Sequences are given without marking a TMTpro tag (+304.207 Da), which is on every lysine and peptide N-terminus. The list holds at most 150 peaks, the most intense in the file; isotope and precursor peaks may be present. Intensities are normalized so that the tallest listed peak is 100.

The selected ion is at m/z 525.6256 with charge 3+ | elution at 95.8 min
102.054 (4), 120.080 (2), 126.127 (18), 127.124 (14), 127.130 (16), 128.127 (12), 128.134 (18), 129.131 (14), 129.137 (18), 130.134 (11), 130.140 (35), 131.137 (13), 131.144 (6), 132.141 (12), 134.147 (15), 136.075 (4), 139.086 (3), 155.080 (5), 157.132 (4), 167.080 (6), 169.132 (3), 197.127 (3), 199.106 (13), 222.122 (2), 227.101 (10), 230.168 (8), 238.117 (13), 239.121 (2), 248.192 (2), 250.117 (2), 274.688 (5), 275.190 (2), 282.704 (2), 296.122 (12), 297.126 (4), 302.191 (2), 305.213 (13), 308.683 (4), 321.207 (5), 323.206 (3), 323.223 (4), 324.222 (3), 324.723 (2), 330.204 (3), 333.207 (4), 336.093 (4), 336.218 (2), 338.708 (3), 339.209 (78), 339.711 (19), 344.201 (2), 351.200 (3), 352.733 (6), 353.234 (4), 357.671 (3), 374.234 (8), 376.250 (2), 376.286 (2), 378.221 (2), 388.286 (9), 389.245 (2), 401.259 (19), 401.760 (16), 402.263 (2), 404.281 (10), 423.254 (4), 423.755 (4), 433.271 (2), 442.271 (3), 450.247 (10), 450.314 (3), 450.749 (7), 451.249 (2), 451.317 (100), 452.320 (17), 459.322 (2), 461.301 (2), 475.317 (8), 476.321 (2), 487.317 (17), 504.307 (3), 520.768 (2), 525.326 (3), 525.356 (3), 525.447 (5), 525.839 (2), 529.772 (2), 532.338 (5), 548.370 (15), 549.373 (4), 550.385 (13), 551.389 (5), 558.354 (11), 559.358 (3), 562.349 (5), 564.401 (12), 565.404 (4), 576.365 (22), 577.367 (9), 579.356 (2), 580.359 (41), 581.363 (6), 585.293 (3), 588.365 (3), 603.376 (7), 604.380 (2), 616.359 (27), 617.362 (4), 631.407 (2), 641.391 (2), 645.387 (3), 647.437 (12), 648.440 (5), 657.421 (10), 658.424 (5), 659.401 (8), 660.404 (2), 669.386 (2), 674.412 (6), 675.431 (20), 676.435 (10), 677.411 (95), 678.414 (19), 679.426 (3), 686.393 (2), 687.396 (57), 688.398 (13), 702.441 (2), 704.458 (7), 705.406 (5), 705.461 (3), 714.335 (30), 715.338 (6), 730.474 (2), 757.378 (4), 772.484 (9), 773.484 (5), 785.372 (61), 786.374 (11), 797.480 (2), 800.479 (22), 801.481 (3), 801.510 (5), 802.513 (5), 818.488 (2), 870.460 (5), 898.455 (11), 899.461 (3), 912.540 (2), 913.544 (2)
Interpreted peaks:
  102.054 imm(E)
  126.127 reporter
  127.124 reporter
  127.130 reporter
  128.127 reporter
  128.134 reporter
  129.131 reporter
  129.137 reporter
  130.134 reporter
  130.140 reporter
  131.137 reporter
  131.144 reporter
  132.141 reporter
  134.147 reporter
  199.106 int(PE-28)
  227.101 int(PE)
  305.213 intact tag
  330.204 y3-18(2+)
  339.209 y3(2+)
  339.711 y3(2+)+i
  451.317 y1
  452.320 y1+i
  487.317 b2-98
  562.349 y2-18
  580.359 y2
  581.363 y2+i
  585.293 b2
  616.359 b3-98
  617.362 b3-98+i
  659.401 y3-18
  660.404 y3-18+i
  677.411 y3
  678.414 y3+i
  687.396 b4-98
  688.398 b4-98+i
  714.335 b3
  715.338 b3+i
  757.378 a4
  772.484 y4-18
  773.484 y4-18+i
  785.372 b4
  786.374 b4+i
  800.479 b5-98
  801.481 b5-98+i
  870.460 a5
  898.455 b5
  899.461 b5+i
Peptide call: S[+79.9663]LEAIPEK
Probability correct: 98%
Mods: phosphorylation on S1; Calculated monoisotopic mass: 1573.8614 Da; Intensity explained: 64%; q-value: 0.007; Measured neutral mass: 1573.855 Da; Order not fixed by the main ion series: S1-L2

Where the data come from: Experimental condition: fraction: 5. Proteolysis: trypsin. Acquired with HCD fragmentation.